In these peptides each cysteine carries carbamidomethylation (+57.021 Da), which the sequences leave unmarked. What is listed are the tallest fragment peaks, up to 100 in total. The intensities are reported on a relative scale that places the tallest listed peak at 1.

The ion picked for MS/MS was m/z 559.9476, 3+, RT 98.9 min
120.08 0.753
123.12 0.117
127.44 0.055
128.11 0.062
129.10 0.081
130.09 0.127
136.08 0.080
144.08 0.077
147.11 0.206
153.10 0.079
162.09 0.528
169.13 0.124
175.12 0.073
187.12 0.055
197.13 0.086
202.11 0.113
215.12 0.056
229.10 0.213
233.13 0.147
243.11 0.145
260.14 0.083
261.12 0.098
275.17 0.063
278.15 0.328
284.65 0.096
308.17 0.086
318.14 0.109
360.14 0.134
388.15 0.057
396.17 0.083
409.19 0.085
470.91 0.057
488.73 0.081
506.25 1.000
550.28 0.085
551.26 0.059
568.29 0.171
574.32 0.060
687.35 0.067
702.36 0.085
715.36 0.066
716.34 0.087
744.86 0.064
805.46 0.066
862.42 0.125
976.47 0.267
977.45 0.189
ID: [Acetyl]-FAGLHFFNPVPMMK, 0.85; else something unlisted, 0.15
Precursor error: +0.1 ppm | Matched intensity: 77% | Backbone bonds with an ion: 10 of 13 | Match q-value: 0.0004 | Protein match: Hydroxyacyl-coenzyme A dehydrogenase, mitochondrial (Hadh, Q61425) | Protein positions: 166-179 | Order taken from the database: F1-A2, L4-H5, P9-V10
Peak labels:
y(4) 506.25
imm(F) 120.08
a(1) 162.09
y(2) 278.15
b(8) 976.47
internal PM 229.10
y(1) 147.11
b(5) 568.29
a(2) 233.13
b(2)-18 243.11
internal PMM 360.14
y(1)-17 130.09
b(7) 862.42
internal PV-28 169.13
b(3) 318.14
b(2) 261.12
b(5)^2 284.65
internal PV 197.13
internal GLH 308.17
y(6) 702.36
b(5)-18 550.28
y(3) 409.19
y(2)-18 260.14
y(1)-18 129.10
b(8)^2 488.73
b(6) 715.36

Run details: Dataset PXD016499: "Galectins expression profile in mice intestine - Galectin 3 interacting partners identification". Organism of origin: Mus musculus. The sample: strain: C57BL/6; material: jejunum enterocytes. The protein sample was treated with trypsin for digestion. Peptide fragmentation: HCD.